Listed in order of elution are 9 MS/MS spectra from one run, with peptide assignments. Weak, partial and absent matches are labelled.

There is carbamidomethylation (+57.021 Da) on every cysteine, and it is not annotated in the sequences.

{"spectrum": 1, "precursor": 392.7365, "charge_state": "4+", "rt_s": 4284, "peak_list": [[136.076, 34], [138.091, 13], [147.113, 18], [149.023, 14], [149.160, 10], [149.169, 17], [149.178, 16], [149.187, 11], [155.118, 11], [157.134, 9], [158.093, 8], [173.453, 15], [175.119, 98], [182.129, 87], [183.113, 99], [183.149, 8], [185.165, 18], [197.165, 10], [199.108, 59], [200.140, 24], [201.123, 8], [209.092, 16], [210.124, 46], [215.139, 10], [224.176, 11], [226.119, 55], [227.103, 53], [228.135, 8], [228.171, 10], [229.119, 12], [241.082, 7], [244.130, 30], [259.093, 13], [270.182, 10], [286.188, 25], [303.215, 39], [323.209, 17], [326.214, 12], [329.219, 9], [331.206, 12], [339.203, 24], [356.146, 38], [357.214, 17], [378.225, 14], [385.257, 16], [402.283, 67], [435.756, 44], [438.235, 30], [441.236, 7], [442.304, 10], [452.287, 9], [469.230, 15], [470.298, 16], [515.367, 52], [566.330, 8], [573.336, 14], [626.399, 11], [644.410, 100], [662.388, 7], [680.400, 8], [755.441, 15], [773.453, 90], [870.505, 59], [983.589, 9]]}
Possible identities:
- QVLDKLPEEIVKR picked at isotope +1 (0.99)
Modified residues: none | Formula: C70H123N19O21 | Calculated monoisotopic mass: 1565.9141 Da | Organism: Fusobacterium nucleatum | Order not shown by the fragments: Q1-V2, L3-K5
Ions assigned: 158.093 y1-NH3; 175.119 y1; 199.108 internal-PE-CO; 200.140 a2; 201.123 internal-LD-CO; 209.092 internal-PE-H2O; 210.124 b2-H2O; 227.103 internal-PE; 228.135 b2; 228.171 internal-VK; 229.119 internal-LD; 241.082 internal-EE-H2O; 244.130 internal-DK; 259.093 internal-EE; 286.188 y2-NH3; 303.215 y2; 323.209 b3-H2O; 356.146 internal-PEE; 357.214 internal-LDK; 378.225 y6-H2O^2+; 385.257 y3-NH3; 402.283 y3; 435.756 y7^2+; 438.235 b4-H2O; 469.230 internal-LPEE; 470.298 internal-LDKL; 515.367 y4; 566.330 b5-H2O; 626.399 y5-H2O; 644.410 y5; 680.400 b6-NH3; 755.441 y6-H2O; 773.453 y6; 870.505 y7; 983.589 y8

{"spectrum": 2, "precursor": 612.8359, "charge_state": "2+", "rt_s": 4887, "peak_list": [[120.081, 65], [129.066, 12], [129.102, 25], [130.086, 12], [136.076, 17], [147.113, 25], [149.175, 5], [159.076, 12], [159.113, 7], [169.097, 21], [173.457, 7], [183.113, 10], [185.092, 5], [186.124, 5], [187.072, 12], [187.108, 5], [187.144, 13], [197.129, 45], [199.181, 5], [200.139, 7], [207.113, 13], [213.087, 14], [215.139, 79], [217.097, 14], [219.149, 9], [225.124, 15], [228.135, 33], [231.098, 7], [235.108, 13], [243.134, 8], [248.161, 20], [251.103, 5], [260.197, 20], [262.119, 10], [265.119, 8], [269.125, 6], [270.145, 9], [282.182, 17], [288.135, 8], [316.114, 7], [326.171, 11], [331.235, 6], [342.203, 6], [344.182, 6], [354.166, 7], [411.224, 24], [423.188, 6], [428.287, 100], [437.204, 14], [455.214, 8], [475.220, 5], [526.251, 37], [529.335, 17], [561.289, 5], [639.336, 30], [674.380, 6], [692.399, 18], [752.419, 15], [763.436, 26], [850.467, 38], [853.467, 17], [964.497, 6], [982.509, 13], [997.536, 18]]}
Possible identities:
- AGVFSAYTPAIK (0.99)
Modified residues: none | Formula: C58H89N13O16 | Calculated monoisotopic mass: 1223.6550 Da | Organism: Fusobacterium nucleatum | Specificity: one end was not made by the enzyme | Order not shown by the fragments: A1-G2
Ions assigned: 120.081 immonium F; 129.066 b2; 129.102 y1-H2O; 130.086 y1-NH3; 136.076 immonium Y; 147.113 y1; 200.139 a3; 228.135 b3; 260.197 y2; 270.145 internal-TPA; 282.182 internal-PAI; 331.235 y3; 423.188 internal-SAYT; 428.287 y4; 529.335 y5; 692.399 y6; 763.436 y7; 850.467 y8; 997.536 y9

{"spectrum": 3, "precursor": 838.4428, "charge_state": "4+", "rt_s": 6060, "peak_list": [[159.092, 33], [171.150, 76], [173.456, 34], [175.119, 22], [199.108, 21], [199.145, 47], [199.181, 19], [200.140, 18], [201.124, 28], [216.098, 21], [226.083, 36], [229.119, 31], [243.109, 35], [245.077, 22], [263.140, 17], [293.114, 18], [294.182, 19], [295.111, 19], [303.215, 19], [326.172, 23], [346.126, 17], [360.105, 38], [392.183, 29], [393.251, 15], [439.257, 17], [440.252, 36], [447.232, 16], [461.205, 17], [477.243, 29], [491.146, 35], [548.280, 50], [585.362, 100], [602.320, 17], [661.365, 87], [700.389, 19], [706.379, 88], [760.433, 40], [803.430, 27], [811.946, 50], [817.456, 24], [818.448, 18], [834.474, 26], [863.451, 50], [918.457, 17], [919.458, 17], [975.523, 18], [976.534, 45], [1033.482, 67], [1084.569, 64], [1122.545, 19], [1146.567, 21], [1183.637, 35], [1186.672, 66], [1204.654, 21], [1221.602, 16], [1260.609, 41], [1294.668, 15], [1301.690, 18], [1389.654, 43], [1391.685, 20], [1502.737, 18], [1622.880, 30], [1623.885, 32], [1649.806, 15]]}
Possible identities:
- VVSAKDSNKYEVYMLPTLQVSYKPTDFVK picked at isotope +1 (0.90)
Modified residues: none | Formula: C154H241N35O46S | Calculated monoisotopic mass: 3348.7316 Da | Organism: Fusobacterium nucleatum | Order not shown by the fragments: S3-L15, P16-Q19, S21-Y22, P24-D26, F27-K29
Ions assigned: 171.150 a2; 199.145 b2; 392.183 internal-YEV; 393.251 y3; 440.252 internal-PTLQ; 461.205 internal-PTDF; 706.379 y6; 803.430 y14-NH3^2+; 811.946 y14^2+; 834.474 y7; 1084.569 y9; 1183.637 y10; 1294.668 y11-NH3; 1622.880 y14; 1623.885 y14 M+1

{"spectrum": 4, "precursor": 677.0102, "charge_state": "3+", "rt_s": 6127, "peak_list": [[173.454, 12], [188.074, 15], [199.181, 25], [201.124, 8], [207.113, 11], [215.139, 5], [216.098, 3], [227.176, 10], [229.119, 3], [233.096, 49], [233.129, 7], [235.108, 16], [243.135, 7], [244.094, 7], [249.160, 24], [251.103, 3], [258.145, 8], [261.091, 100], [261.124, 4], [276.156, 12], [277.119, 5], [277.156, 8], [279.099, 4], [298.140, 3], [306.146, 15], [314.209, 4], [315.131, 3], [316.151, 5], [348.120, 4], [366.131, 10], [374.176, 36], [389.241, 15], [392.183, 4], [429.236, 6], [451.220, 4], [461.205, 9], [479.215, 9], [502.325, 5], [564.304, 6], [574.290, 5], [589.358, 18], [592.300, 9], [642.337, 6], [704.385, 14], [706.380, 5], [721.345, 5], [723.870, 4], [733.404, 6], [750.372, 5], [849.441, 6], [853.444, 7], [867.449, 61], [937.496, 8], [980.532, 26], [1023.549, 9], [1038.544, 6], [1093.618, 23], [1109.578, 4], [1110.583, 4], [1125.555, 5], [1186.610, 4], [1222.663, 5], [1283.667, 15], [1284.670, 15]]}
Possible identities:
- LYSFAYPYGIFNETSKK picked at isotope +1 (0.90)
Modified residues: none | Formula: C98H138N20O27 | Calculated monoisotopic mass: 2027.0040 Da | Organism: Fusobacterium nucleatum | Order not shown by the fragments: L1-Y2, S3-A5, G9-I10, N12-K17
Ions assigned: 249.160 a2; 277.156 b2; 642.337 y11^2+; 706.380 y6; 723.870 y12^2+; 853.444 y7; 1023.549 y9; 1186.610 y10; 1283.667 y11; 1284.670 y11 M+1

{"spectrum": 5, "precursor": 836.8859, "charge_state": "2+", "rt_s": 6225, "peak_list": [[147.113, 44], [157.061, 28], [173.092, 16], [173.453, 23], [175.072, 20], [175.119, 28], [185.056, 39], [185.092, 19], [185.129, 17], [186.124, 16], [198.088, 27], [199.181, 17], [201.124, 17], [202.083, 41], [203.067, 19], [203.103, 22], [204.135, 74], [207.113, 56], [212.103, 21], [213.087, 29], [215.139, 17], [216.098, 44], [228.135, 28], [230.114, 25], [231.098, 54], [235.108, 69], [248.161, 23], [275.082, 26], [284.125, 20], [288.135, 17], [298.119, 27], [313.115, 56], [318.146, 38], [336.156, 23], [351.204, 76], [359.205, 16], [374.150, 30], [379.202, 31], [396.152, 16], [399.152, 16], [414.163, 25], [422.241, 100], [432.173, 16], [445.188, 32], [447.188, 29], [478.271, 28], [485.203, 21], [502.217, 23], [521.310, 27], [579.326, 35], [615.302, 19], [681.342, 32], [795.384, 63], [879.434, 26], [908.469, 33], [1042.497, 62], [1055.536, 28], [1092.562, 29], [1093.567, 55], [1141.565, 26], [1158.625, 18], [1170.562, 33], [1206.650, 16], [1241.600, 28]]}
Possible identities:
- N(+0.98)SQTADFINCVAFGK (0.98)
Modified residues: deamidation on N1 | Formula: C72H109N19O25S | Calculated monoisotopic mass: 1671.7563 Da | Organism: Fusobacterium nucleatum | Order not shown by the fragments: N1-S2, Q3-T4
Ions assigned: 147.113 y1; 175.072 a2; 185.056 b2-H2O; 186.124 y2-H2O; 203.067 b2; 204.135 y2; 313.115 b3-H2O; 351.204 y3; 374.150 internal-NCV; 414.163 b4-H2O; 422.241 y4; 432.173 b4; 445.188 internal-NCVA; 485.203 b5-H2O; 521.310 y5; 681.342 y6; 795.384 y7; 908.469 y8; 1055.536 y9; 1170.562 y10; 1241.600 y11

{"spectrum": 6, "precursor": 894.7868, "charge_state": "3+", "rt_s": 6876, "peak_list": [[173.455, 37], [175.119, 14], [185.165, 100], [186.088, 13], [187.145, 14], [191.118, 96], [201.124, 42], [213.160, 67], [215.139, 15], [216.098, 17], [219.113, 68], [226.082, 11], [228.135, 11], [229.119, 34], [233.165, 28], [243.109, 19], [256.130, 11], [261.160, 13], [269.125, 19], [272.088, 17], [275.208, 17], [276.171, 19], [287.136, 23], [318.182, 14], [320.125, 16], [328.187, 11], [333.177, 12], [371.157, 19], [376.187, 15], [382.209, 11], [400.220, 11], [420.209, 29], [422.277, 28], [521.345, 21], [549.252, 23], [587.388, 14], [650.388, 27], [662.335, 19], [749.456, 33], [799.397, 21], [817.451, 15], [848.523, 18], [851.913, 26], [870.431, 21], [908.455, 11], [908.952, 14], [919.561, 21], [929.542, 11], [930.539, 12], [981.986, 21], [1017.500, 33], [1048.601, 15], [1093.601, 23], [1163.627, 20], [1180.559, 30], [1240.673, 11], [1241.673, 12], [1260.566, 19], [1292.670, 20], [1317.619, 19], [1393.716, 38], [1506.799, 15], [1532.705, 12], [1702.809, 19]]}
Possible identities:
- AFIDSSVFLGLNTHYFAHLESGEK (0.90)
Modified residues: none | Formula: C124H180N30O37 | Calculated monoisotopic mass: 2681.3126 Da | Organism: Fusobacterium nucleatum | Order not shown by the fragments: A1-F2, I3-V7, G10-L11, N12-T13, G22-K24
Ions assigned: 191.118 a2; 219.113 b2; 318.182 internal-FLG; 333.177 y3; 376.187 internal-FID; 420.209 y4; 549.252 y5; 662.335 y6; 799.397 y7; 851.913 y15^2+; 870.431 y8; 908.455 y16^2+; 908.952 y16^2+ M+1; 981.986 y17^2+; 1017.500 y9; 1180.559 y10; 1317.619 y11; 1532.705 y13; 1702.809 y15

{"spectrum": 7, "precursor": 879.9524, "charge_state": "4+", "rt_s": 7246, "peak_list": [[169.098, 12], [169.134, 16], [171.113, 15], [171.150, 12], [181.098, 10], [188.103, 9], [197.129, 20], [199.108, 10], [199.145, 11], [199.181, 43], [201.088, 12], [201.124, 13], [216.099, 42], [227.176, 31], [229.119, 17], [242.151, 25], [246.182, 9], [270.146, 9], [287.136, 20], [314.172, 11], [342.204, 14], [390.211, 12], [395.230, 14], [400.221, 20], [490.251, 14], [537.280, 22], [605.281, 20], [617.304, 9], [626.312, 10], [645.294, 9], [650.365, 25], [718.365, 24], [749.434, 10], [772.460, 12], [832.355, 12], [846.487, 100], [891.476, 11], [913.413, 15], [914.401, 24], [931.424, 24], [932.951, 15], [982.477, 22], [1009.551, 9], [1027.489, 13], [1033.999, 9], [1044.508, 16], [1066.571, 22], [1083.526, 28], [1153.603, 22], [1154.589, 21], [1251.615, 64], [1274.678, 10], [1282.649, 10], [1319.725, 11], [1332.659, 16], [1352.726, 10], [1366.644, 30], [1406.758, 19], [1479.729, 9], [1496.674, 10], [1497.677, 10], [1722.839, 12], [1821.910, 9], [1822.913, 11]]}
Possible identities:
- LLASFTENRLEGFEDVPTLTESGYPVIFGSAR picked at isotope +1 (0.60)
- ILASFTDQRLEGFEDVPTLTESGYPVIFGSAR picked at isotope +1 (0.30)
Ions assigned, assuming the first: 199.181 a2; 216.099 internal-GSA; 227.176 b2; 390.211 y4; 537.280 y5; 650.365 y6; 749.434 y7; 846.487 y8; 1009.551 y9; 1066.571 y10; 1153.603 y11; 1274.678 b11; 1282.649 y12; 1722.839 b15; 1821.910 b16; 1822.913 b16 M+1

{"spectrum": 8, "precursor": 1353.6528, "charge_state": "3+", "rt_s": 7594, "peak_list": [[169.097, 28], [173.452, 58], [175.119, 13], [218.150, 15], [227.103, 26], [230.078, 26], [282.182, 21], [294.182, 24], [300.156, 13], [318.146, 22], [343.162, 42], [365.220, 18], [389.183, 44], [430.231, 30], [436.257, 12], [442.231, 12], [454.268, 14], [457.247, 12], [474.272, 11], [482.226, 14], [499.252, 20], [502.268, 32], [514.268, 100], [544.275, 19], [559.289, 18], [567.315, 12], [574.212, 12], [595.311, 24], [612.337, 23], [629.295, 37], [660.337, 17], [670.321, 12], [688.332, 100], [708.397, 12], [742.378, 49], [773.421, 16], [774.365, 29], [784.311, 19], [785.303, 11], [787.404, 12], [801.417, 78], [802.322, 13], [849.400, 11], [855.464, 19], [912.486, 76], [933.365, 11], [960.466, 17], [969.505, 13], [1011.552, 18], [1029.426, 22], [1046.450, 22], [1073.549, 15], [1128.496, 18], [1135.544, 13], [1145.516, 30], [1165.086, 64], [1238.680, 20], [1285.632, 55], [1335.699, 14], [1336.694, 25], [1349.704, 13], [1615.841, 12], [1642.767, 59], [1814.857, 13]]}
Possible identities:
- EVSNENEMLVP(+15.99)GYALGEIPAITAPEMPDLSVTENPDAK picked at isotope +2 (0.75)
- EVSNENEMLVPGYALGEIPAITAPEM(+15.99)PDLSVTENPDAK picked at isotope +2 (0.05)
- EVSNENEMLVPGYALGEIP(+15.99)AITAPEMPDLSVTENPDAK picked at isotope +2 (0.05)
Organism: Fusobacterium nucleatum
Ions assigned, assuming the first: 218.150 y2; 282.182 internal-IPA; 300.156 internal-LGE; 430.231 y4; 454.268 internal-PAITA; 457.247 internal-MLVP(+15.99); 544.275 y5; 774.365 y7; 784.311 b7-H2O; 785.303 b7-NH3; 802.322 b7; 933.365 b8; 960.466 y9; 1029.426 b9-NH3; 1046.450 b9; 1073.549 y10; 1128.496 b10-NH3; 1145.516 b10; 1285.632 y12; 1642.767 y15; 1814.857 y17

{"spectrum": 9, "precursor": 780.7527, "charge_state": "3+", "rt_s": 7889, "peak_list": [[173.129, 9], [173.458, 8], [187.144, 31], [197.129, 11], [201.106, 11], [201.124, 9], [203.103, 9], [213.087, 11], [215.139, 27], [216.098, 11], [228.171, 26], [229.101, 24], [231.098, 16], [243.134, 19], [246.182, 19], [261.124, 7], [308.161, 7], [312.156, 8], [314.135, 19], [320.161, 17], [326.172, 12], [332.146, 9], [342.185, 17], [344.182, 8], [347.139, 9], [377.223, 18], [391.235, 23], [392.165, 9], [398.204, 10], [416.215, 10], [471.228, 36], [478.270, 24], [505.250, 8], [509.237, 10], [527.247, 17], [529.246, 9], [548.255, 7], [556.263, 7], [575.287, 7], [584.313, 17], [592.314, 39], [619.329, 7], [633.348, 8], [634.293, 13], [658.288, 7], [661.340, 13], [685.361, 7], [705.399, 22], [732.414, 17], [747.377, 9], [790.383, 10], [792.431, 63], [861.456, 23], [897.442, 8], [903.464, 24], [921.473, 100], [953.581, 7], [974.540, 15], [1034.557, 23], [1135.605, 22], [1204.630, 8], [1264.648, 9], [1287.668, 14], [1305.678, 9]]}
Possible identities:
- VKYPMIEITETIESINTMVK picked at isotope +1 (0.99)
Modified residues: none | Formula: C104H175N23O33S2 | Calculated monoisotopic mass: 2338.2164 Da | Organism: Fusobacterium nucleatum | Order not shown by the fragments: V1-K2, P4-M5, V19-K20
Ions assigned: 173.129 internal-SI-CO; 187.144 internal-IT-CO; 197.129 internal-IT-H2O; 201.106 internal-PM-CO; 201.124 internal-SI; 203.103 internal-TE-CO; 213.087 internal-TE-H2O; 215.139 internal-IT; 216.098 internal-NT; 228.171 b2; 229.101 internal-PM; 231.098 internal-TE; 243.134 internal-IE; 246.182 y2; 261.124 internal-YP; 314.135 internal-TET-H2O; 326.172 internal-EIT-H2O; 332.146 internal-TET; 342.185 internal-PMI; 344.182 internal-EIT; 347.139 internal-NTM; 377.223 y3; 391.235 b3; 392.165 internal-YPM; 416.215 internal-SINT; 471.228 internal-PMIE; 478.270 y4; 505.250 internal-YPMI; 575.287 y5-NH3; 584.313 internal-PMIEI; 592.314 y5; 619.329 b5; 685.361 internal-PMIEIT; 705.399 y6; 732.414 b6; 792.431 y7; 861.456 b7; 903.464 y8-H2O; 921.473 y8; 974.540 b8; 1034.557 y9; 1135.605 y10; 1204.630 b10; 1264.648 y11; 1287.668 b11-H2O; 1305.678 b11

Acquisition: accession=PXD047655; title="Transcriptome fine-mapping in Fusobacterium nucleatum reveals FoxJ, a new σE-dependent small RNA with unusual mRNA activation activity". The sample material stems from Fusobacterium nucleatum subsp. nucleatum ATCC 23726. Sample details: strain: ATCC 23726; material: cells; genome: NZ_CP028109.1. Digest: trypsin. Tandem mass spectra were obtained on Orbitrap Fusion by means of HCD fragmentation.